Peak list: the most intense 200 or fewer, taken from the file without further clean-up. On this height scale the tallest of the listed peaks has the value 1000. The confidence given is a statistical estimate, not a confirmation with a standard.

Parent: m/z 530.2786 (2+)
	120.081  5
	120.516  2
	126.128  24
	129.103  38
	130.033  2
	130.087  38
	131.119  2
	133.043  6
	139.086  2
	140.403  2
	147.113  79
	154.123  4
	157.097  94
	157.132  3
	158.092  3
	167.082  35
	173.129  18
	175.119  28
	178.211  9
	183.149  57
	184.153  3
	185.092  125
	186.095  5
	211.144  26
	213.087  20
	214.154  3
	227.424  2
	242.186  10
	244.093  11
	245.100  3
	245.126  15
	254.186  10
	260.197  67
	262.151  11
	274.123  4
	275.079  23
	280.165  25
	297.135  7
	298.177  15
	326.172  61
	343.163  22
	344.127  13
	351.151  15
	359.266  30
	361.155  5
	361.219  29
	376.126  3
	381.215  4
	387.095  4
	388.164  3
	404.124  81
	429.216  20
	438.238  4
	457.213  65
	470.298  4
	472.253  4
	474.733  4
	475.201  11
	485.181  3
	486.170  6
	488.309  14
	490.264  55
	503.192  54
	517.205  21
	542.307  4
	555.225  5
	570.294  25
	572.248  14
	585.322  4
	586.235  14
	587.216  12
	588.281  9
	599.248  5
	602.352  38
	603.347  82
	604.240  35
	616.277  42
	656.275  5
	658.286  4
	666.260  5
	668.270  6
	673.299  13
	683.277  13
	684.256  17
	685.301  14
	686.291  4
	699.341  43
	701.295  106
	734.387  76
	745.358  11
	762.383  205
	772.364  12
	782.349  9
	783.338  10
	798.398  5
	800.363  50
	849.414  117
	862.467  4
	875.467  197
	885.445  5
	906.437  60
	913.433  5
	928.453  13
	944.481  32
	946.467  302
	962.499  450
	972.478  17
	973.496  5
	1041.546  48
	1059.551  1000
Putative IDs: {"PSIC[Carbamidomethyl]NEVLK": 0.99}
Chemical formula: C45H78N12O15S
Monoisotopic mass: 1058.5430 Da
Error: -0.4 ppm
Share of listed intensity explained: 65%
Cleavages seen: 8 of 8
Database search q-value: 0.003
Termini: one end was not made by the enzyme
Residues the ladder does not order: none
Identified fragments: 129.103 -> y1-H2O; 130.087 -> y1-NH3; 133.043 -> immonium C(cam); 147.113 -> y1; 157.097 -> a2; 167.082 -> b2-H2O; 185.092 -> b2; 186.095 -> b2 isotope; 242.186 -> y2-H2O; 260.197 -> y2; 280.165 -> b3-H2O; 298.177 -> b3; 343.163 -> NEV internal; 359.266 -> y3; 361.155 -> SIC[Carbamidomethyl] internal; 388.164 -> IC[Carbamidomethyl]N internal; 404.124 -> C[Carbamidomethyl]NE internal; 438.238 -> y7++; 470.298 -> y4-H2O; 475.201 -> SIC[Carbamidomethyl]N internal; 488.309 -> y4; 503.192 -> C[Carbamidomethyl]NEV internal; 517.205 -> IC[Carbamidomethyl]NE internal; 555.225 -> b5-NH3; 572.248 -> b5; 585.322 -> y5-NH3; 602.352 -> y5; 673.299 -> a6; 683.277 -> b6-H2O; 701.295 -> b6; 745.358 -> y6-NH3; 762.383 -> y6; 772.364 -> a7; 782.349 -> b7-H2O; 783.338 -> b7-NH3; 800.363 -> b7; 875.467 -> y7; 944.481 -> y8-H2O; 962.499 -> y8; 1059.551 -> precursor

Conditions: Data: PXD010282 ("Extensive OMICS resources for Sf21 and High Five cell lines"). Organisms in this study: Spodoptera frugiperda and Trichoplusia ni. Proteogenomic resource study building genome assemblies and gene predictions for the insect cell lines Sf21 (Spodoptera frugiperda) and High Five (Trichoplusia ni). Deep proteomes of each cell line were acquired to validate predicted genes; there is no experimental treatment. Peptides were produced with trypsin as the protease. Processing: isotope clusters collapsed and converted to charge 1; other peaks left as measured.